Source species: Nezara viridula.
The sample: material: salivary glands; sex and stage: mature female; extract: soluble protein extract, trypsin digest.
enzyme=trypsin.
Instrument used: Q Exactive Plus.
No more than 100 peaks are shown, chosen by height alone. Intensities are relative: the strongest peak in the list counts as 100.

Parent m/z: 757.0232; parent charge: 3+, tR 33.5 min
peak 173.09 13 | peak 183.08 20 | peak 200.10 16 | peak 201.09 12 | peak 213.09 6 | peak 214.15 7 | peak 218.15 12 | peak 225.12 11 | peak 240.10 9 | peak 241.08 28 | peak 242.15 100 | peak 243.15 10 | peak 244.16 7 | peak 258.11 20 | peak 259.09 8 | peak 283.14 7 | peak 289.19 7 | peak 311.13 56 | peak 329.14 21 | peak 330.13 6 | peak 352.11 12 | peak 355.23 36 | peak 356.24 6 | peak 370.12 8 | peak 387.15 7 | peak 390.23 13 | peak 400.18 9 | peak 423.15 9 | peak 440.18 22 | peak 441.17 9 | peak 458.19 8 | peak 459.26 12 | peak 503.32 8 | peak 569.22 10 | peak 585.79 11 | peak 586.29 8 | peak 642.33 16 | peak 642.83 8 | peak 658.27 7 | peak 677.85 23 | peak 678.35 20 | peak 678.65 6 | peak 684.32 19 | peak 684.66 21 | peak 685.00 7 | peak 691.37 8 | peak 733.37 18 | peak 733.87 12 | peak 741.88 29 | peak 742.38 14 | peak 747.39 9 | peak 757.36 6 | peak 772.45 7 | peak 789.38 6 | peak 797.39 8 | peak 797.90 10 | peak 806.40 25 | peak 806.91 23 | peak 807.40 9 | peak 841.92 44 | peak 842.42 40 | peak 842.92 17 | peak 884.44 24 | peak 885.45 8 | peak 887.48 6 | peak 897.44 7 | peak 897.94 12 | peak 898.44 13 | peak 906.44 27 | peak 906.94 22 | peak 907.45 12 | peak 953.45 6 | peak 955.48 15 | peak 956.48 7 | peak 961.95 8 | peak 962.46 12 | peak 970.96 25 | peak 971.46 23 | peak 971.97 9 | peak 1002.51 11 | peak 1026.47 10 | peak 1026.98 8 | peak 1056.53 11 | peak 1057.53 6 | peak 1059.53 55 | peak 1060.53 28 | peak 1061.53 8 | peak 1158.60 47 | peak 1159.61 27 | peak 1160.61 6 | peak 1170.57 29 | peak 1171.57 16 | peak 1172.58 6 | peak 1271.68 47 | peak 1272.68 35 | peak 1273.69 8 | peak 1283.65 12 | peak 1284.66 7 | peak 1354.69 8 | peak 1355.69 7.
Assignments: 218.15 y2 +AK, 289.19 y3 +A, 390.23 y4 +T, 503.32 y5 +I, 747.39 y7 +ED, 884.44 y8 +H, 955.48 y9 +A, 1056.53 y10 +T, 1170.57 y11 +N, 585.79 y11²⁺, 1283.65 y12 +I, 642.33 y12²⁺, 1354.69 y13 +A, 677.85 y13²⁺, 741.88 y14²⁺ +Q, 806.40 y15²⁺ +E, 841.92 y16²⁺ +A, 906.44 y17²⁺ +E, 970.96 y18²⁺ +E, 201.09 b2 +EA, 329.14 b3 +Q, 458.19 b4 +E, 658.27 b6 +EA, 733.37 y14-NH3²⁺, 797.39 y15-H2O²⁺, 797.90 y15-NH3²⁺, 897.44 y17-H2O²⁺, 897.94 y17-NH3²⁺, 961.95 y18-H2O²⁺, 962.46 y18-NH3²⁺, 183.08 b2-H2O, 311.13 b3-H2O, 440.18 b4-H2O, 441.17 b4-NH3, 569.22 b5-H2O, 173.09 a2, 200.10 int. AQ, 240.10 int. QE-H2O, 241.08 int. EE-H2O, 258.11 int. QE, 259.09 int. EE, 330.13 int. EEA, 387.15 int. QEE, 400.18 int. AEQA, 586.29 y11²⁺ M+1, 642.83 y12²⁺ M+1, 678.35 y13²⁺ M+1, 733.87 y14-NH3²⁺ M+1, 742.38 y14²⁺ M+1, 806.91 y15²⁺ M+1, 842.42 y16²⁺ M+1, 842.92 y16²⁺ M+2, 885.45 y8 M+1, 898.44 y17-NH3²⁺ M+1, 906.94 y17²⁺ M+1, 907.45 y17²⁺ M+2, 956.48 y9 M+1, 971.46 y18²⁺ M+1, 971.97 y18²⁺ M+2, 1057.53 y10 M+1, 1171.57 y11 M+1, 1172.58 y11 M+2, 1284.66 y12 M+1, 1355.69 y13 M+1
Best hit: EAQEEAEQAINTAHEDITAAK 99%
PTMs: none
Formula: C93H149N27O39
Calculated monoisotopic mass: 2268.0506 Da
Error: -1.2 ppm
Explained intensity: 61%
Backbone bonds with an ion: 17 of 20
Order not shown by the fragments: E1-A2, E15-D16, A20-K21